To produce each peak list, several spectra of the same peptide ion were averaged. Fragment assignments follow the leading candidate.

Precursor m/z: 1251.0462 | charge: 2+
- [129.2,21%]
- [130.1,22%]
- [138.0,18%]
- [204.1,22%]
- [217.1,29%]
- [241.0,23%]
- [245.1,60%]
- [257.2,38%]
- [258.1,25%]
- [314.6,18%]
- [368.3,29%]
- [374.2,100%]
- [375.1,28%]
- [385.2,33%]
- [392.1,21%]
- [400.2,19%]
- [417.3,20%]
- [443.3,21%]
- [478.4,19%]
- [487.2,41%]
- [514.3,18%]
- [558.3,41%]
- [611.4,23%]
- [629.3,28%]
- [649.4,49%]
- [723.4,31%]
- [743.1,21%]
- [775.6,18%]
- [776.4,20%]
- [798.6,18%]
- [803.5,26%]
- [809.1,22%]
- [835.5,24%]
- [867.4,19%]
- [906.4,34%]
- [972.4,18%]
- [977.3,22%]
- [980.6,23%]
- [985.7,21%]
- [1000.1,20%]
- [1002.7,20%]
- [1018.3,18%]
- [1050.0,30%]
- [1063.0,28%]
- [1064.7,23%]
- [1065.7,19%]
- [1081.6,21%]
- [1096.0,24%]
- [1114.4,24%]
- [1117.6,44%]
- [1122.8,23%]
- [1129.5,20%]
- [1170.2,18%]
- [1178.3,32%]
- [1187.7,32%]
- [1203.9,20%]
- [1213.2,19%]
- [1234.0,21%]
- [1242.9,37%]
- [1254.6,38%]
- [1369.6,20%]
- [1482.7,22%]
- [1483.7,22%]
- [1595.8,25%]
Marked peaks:
1117.6,y9
1254.6,y10
1369.6,y11
1482.7,y12
1595.8,y13
798.6,y13 2+
972.4,y16 2+
1064.7,y18 2+
245.1,b2
374.2,b3
487.2,b4
558.3,b5
629.3,b6
906.4,b8
1050.0,b18 2+
1178.3,b20 2+
129.2,y1-H2O
130.1,y1-NH3
257.2,y2-H2O
385.2,y3-H2O
514.3,y4-H2O
776.4,y6-H2O
611.4,b6-H2O
217.1,a2
1242.9,precursor-NH3 2+
375.1,b3 iso1
1483.7,y12 iso1
Plausible peptides:
1. DEELAANYLLDHGHEFDEQQQ [99%]
Modified residues: none | Elemental formula: C107H153N29O41 | Calculated monoisotopic mass: 2500.0779 Da | Explained intensity: 51%

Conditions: Taxon: Zea mays. Fragmentation = HCD. Fragment tolerance: 0.5 m/z.